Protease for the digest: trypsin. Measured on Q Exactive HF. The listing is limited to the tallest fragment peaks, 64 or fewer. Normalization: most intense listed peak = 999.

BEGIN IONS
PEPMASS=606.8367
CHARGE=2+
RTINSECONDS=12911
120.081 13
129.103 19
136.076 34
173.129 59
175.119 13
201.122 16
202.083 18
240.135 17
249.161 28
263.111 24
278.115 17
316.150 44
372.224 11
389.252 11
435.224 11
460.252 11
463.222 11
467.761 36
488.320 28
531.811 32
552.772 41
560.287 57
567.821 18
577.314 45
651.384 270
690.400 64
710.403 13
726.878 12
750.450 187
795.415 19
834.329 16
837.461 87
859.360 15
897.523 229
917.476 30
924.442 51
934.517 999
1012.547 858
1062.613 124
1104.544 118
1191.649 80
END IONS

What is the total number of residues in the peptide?
It contains 10 residues.

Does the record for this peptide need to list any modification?
None to report.

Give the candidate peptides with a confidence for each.
SIDFVYVLTR
How sure: high

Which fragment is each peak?
175.119 (y1); 389.252 (y3); 488.320 (y4); 651.384 (y5); 750.450 (y6); 897.523 (y7); 1012.547 (y8); 201.122 (b2); 316.150 (b3); 463.222 (b4); 372.224 (y3-NH3); 173.129 (a2); 435.224 (a4); 120.081 (immonium F); 136.076 (immonium Y)

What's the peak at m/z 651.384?
The identity of the m/z 651.384 peak is y5: the last 5 residues (YVLTR), charge 1+.

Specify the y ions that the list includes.
y1, y3, y4, y5, y6, y7 and y8.

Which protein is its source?
RAP domain-containing protein (BN1205_031130, B9QN87, Toxoplasma gondii), residues 392 to 401.